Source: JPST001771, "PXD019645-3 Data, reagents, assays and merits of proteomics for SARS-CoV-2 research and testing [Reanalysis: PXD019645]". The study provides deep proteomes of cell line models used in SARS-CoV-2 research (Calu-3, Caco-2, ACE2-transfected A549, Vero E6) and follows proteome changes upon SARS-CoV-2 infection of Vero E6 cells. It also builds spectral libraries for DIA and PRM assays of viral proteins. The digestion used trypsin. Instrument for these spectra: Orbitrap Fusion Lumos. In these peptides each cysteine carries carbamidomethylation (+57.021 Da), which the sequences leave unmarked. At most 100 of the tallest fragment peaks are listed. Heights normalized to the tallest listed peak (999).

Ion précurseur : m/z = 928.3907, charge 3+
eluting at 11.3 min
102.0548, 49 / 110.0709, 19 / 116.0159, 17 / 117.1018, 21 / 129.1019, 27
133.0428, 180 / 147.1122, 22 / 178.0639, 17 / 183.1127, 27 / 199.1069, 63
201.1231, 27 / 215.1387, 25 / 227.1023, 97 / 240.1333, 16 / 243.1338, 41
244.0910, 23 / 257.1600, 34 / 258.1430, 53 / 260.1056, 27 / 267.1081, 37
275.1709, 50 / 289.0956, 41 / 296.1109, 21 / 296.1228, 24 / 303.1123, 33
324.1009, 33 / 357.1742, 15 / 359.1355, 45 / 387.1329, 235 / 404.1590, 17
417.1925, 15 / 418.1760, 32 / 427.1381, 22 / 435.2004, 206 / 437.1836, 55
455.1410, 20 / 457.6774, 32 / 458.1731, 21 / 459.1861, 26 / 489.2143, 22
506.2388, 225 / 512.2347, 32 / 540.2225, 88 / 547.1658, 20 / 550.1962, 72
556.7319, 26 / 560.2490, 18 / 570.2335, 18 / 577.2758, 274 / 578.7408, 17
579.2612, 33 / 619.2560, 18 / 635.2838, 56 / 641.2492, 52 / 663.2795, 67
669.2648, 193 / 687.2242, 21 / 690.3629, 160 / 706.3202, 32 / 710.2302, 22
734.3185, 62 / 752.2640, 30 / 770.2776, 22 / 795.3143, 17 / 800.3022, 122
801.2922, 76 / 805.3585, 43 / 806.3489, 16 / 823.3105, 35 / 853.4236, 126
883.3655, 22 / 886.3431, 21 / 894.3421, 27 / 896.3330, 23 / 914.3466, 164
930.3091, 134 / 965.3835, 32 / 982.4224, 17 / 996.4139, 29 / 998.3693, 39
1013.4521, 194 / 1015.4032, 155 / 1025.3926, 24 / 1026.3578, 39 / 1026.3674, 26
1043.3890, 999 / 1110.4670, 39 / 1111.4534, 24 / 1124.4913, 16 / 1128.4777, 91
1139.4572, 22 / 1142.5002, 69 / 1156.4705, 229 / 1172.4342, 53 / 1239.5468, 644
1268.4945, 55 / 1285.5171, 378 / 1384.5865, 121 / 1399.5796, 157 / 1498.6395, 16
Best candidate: ICEHEMNEIEVCPECYLAACQK (prob. 0.98)
Mods: only the fixed ones | Molecular formula: C114H179N31O40S5 | Calculated mass: 2782.1529 Da | Precursor mass error: -0.9 ppm | Bonds covered: 18 of 21 | Residues the ladder does not order: I1-H4
Annotated peaks: 147.1122 = y1 | 275.1709 = y2 | 435.2004 = y3 | 506.2388 = y4 | 577.2758 = y5 | 690.3629 = y6 | 853.4236 = y7 | 1013.4521 = y8 | 1142.5002 = y9 | 1239.5468 = y10 | 1399.5796 = y11 | 1498.6395 = y12 | 540.2225 = b4 | 669.2648 = b5 | 800.3022 = b6 | 914.3466 = b7 | 457.6774 = b7^2+ | 1043.3890 = b8 | 1156.4705 = b9 | 578.7408 = b9^2+ | 1285.5171 = b10 | 1384.5865 = b11 | 1139.4572 = b18^2+ | 129.1019 = y1-H2O | 257.1600 = y2-H2O | 258.1430 = y2-NH3 | 417.1925 = y3-H2O | 418.1760 = y3-NH3 | 489.2143 = y4-NH3 | 560.2490 = y5-NH3 | 1124.4913 = y9-H2O | 896.3330 = b7-H2O | 1026.3674 = b8-NH3 | 1268.4945 = b10-NH3 | 1128.4777 = a9 | 199.1069 = int. PE-CO | 215.1387 = int. EI-CO | 227.1023 = int. PE | 243.1338 = int. EI | 244.0910 = int. NE | 260.1056 = int. VC | 267.1081 = int. EH | 289.0956 = int. CQ | 303.1123 = int. AAC | 324.1009 = int. CY | 357.1742 = int. NEI | 387.1329 = int. CPE | 427.1381 = int. CEH | 437.1836 = int. CYL | 547.1658 = int. CPEC | 550.1962 = int. PECY | 663.2795 = int. PECYL | 734.3185 = int. PECYLA | 102.0548 = E immonium | 110.0709 = H immonium | 133.0428 = C(cam) immonium